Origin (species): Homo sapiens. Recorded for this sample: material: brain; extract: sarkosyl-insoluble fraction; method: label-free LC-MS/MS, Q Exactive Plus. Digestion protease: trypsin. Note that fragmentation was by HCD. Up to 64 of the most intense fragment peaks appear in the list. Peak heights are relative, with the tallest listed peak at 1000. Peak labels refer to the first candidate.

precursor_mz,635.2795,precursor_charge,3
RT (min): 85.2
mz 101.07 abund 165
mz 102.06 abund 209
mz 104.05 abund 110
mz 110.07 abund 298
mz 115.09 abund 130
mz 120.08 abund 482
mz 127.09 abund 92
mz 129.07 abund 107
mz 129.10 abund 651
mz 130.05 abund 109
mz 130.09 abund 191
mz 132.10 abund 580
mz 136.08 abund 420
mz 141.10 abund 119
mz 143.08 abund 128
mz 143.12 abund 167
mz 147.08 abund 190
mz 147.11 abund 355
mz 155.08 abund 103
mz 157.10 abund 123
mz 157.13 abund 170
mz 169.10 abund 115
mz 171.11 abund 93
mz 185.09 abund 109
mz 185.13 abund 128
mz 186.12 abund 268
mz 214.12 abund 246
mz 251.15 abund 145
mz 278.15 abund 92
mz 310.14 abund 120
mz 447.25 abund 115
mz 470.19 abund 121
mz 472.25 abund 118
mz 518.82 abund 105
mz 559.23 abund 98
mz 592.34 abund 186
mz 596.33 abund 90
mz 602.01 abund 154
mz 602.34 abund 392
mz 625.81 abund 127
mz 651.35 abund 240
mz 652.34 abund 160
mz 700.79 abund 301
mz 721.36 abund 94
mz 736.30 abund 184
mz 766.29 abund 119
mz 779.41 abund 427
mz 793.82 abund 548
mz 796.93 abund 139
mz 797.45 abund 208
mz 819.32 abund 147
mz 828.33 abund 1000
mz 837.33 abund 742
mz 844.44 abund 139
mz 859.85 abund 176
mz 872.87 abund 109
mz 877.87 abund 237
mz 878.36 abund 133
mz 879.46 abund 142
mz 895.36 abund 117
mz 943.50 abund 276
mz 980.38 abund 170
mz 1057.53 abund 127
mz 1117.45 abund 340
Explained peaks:
- 132.10: y1 +L
- 766.29: b6
- 980.38: b8 +VD
- 1117.45: b9 +H
- 559.23: b9++
- 700.79: b12++ +PGE
- 736.30: b13++ +A
- 793.82: b14++ +D
- 837.33: b15++ +S
- 828.33: b15-H2O++
- 877.87: b16-H2O++
- 878.36: b16-NH3++
- 102.06: a1
- 470.19: PGEAD internal
- 110.07: imm(H)
- 136.08: imm(Y)
Putative peptide: ESRDYDVDHPGEADSVL (secure)
PTMs: none; Formula: C79H118N22O33; Calculated mass: 1902.8232 Da; Precursor mass error: -3.4 ppm; Matched intensity: 39%; Bond coverage: 8 of 16; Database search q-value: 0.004; Protein match: SURP and G-patch domain-containing protein 2 (SUGP2, Q8IX01); Protein positions: 187-203; Termini: one end was not made by the enzyme